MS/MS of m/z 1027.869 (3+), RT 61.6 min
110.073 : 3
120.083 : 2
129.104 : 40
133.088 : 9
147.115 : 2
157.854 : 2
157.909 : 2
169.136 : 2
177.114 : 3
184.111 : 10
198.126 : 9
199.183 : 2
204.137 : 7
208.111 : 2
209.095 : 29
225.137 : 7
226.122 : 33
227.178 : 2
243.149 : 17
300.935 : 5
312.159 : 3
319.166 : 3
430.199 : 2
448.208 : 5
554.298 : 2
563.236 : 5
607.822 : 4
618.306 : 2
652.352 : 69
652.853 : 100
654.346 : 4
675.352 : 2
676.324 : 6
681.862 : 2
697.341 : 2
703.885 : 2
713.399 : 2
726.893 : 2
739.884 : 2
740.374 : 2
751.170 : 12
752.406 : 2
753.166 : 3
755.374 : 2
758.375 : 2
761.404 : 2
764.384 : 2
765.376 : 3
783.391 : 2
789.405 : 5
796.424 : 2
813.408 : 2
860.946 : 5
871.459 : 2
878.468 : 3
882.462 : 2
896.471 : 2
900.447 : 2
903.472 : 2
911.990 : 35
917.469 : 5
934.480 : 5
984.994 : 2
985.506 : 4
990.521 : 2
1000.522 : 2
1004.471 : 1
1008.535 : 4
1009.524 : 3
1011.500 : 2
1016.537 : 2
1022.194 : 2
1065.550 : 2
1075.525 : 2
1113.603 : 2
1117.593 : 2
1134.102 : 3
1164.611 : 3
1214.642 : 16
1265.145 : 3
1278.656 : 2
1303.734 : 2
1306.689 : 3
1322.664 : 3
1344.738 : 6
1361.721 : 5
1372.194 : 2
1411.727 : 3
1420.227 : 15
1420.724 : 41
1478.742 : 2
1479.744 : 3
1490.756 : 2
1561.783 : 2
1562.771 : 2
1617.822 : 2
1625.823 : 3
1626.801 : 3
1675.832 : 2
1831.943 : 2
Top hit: NKPVDFDALLHGVNAEFPTVQILDEDGK [99%]
Monoisotopic mass: 3080.5455 Da
Matched intensity: 41%
Bonds covered: 21 of 27
Source protein: Pyruvate dehydrogenase E1 component subunit alpha (pdhA, A0A2R8A0V9)
Protein's organism: Carnobacterium divergens
Neutral mass: 3080.585 Da
Matched peaks: [(110.07, "immonium H"), (120.08, "immonium F"), (129.10, "y1-H2O+"), (147.12, "y1+"), (204.14, "y2+"), (225.14, "b2-H2O+"), (226.12, "b2-NH3+"), (243.15, "b2+"), (312.16, "int. PVD"), (319.17, "y3+"), (430.20, "y4-H2O+"), (448.21, "y4+"), (554.30, "b5+"), (563.24, "y5+"), (607.82, "y11++"), (654.35, "b12++"), (676.32, "y6+"), (703.89, "b13++"), (752.41, "b14-NH3++"), (789.41, "y7+"), (796.42, "b15++"), (860.95, "b16++"), (900.45, "y8-NH3+"), (917.47, "y8+"), (934.48, "b17++"), (984.99, "y18++"), (1000.52, "b9+"), (1016.54, "y9+"), (1022.19, "prec-NH3+++"), (1113.60, "b10+"), (1117.59, "y10+"), (1214.64, "y11+"), (1361.72, "y12+"), (1411.73, "y26-NH3++"), (1420.23, "y26++"), (1420.72, "y26++ iso1"), (1490.76, "y13+"), (1561.78, "y14+"), (1675.83, "y15+"), (1831.94, "y17+")]

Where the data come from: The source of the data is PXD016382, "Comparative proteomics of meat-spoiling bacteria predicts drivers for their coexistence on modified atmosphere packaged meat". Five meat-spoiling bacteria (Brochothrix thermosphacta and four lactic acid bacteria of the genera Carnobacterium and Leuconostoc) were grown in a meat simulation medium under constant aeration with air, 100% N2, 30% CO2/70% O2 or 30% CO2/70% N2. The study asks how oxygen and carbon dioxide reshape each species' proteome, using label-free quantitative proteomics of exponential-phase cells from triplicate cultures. Proteins were digested with trypsin. Instrument used: Q Exactive HF-X. Fragmentation used: HCD.